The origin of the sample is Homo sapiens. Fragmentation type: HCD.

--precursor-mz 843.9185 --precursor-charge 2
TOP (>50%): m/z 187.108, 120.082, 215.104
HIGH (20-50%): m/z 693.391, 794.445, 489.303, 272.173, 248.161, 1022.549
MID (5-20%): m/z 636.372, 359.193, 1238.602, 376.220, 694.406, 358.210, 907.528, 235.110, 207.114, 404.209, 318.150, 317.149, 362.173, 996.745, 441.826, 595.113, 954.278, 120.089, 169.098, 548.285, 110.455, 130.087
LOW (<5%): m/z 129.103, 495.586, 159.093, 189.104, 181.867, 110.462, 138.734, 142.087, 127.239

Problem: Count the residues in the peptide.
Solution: The peptide has 15 residues.

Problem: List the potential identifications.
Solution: DVFSTDDLTGFLQTK
Reliability: 0.99

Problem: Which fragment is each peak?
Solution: 248.161 = y2, 376.220 = y3, 489.303 = y4, 636.372 = y5, 693.391 = y6, 794.445 = y7, 907.528 = y8, 1022.549 = y9, 215.104 = b2, 362.173 = b3, 129.103 = y1-H2O, 130.087 = y1-NH3, 358.210 = y3-H2O, 359.193 = y3-NH3, 187.108 = a2, 207.114 = FS-CO internal, 235.110 = FS internal, 120.082 = imm. F

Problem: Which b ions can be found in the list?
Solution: b2 and b3.

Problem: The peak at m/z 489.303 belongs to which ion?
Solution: For m/z 489.303, the assignment is y4: the last 4 residues (LQTK), charge 1+.

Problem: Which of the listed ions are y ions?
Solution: y2, y3, y4, y5, y6, y7, y8 and y9.

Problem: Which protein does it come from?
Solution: rRNA methyltransferase 1, mitochondrial (MRM1, Q6IN84), residues 200 to 214.